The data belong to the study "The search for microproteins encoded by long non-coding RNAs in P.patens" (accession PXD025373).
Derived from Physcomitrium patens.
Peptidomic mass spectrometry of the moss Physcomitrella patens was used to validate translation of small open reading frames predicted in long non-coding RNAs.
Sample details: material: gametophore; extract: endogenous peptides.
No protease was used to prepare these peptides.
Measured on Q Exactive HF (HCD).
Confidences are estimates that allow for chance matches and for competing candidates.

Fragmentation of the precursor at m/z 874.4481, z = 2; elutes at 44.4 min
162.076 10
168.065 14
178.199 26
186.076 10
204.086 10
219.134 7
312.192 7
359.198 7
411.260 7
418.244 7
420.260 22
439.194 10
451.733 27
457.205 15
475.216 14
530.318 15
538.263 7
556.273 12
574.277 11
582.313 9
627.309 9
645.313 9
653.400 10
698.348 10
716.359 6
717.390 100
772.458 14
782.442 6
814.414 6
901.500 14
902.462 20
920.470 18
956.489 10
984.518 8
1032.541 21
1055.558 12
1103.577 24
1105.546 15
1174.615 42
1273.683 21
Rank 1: TTNSAVAAMEGGKPTIVT
ID confidence: probable
PTMs: none | Error: -0.3 ppm | Matched intensity: 38% | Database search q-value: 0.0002 | Observed mass: 1746.882 Da
Ions assigned: 1174.615 (y12) | 1103.577 (y11) | 1273.683 (y13) | 1032.541 (y10) | 457.205 (b5-18) | 530.318 (y5) | 772.458 (y8) | 475.216 (b5) | 901.500 (y9) | 556.273 (b6-18) | 698.348 (b8-18) | 627.309 (b7-18) | 411.260 (internal-PTIV) | 219.134 (y2) | 312.192 (internal-PTI) | 716.359 (b8)